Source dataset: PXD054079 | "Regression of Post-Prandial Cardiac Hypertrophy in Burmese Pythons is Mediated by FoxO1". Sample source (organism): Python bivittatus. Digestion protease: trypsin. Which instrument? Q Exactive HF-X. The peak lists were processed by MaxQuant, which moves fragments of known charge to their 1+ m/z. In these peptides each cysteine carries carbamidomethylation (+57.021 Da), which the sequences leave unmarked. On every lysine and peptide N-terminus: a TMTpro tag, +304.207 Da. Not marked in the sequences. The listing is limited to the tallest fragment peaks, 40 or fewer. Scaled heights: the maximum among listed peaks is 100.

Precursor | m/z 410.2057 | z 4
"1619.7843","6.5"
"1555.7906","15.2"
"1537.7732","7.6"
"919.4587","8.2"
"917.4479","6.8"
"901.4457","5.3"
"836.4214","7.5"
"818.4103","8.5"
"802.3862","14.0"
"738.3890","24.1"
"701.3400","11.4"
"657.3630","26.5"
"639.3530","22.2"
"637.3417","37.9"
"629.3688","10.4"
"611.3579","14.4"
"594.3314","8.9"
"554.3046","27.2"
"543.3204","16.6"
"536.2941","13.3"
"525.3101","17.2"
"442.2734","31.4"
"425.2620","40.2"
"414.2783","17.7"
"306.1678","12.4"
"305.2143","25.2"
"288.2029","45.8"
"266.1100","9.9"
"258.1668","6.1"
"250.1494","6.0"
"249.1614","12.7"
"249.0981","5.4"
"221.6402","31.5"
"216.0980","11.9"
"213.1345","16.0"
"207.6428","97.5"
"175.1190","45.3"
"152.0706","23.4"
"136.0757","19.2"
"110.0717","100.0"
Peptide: none found
Measured neutral mass: 1636.794 Da